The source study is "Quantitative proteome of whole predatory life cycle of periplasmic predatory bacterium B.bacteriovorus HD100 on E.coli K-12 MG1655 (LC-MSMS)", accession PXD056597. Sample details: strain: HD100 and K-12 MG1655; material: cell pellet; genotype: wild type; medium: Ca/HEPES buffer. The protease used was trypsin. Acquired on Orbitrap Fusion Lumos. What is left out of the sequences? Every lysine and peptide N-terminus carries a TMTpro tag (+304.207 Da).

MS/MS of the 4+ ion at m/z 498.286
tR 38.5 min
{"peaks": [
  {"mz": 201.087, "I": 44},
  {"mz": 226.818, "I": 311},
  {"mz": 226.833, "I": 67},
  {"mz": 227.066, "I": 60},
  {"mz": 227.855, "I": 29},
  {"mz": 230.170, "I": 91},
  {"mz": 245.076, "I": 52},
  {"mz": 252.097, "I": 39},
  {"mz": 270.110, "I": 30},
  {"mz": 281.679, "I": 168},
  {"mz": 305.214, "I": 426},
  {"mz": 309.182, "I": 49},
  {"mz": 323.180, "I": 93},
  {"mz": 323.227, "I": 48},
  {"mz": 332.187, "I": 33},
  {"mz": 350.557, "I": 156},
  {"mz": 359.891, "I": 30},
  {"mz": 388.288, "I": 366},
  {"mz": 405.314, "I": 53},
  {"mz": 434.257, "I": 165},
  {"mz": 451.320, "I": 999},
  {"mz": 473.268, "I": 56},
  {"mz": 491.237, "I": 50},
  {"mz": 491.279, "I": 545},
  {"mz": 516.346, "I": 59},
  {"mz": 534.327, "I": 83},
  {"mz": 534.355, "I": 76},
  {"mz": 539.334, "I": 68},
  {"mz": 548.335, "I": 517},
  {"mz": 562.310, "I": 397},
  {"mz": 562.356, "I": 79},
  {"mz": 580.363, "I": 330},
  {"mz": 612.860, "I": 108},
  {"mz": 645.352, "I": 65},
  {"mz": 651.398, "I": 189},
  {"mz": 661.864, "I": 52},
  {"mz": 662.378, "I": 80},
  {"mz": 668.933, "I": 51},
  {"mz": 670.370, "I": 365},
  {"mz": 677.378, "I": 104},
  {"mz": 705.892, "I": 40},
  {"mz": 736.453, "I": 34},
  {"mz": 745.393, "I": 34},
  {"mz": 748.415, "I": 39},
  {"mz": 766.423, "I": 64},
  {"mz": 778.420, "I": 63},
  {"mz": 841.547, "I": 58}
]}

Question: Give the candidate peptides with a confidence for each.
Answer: EGATKEDAEK
Confidence in the match: high, 99%

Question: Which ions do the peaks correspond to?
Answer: y1 = 451.32 | y2 = 580.36 | y3 = 651.40 | y4 = 766.42 | b1 = 434.26 | b2 = 491.28 | b3 = 562.31 | b5^2 = 548.34 | b6^2 = 612.86 | b7^2 = 670.37 | b8^2 = 705.89 | y2-H2O = 562.36 | y2-H2O^2 = 281.68 | y4-H2O = 748.42 | b2-H2O = 473.27 | b4-H2O = 645.35 | b5-H2O^2 = 539.33 | b7-NH3^2 = 661.86 | a3 = 534.33 | AE internal = 201.09 | ED-H2O internal = 227.07 | ED internal = 245.08 | TK-H2O internal = 516.35 | TK internal = 534.36 | KED internal = 677.38 | tag ion = 305.21

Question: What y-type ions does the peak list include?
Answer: y1, y2, y3 and y4.

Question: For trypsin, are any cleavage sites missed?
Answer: The number of missed sites is 1: after K5.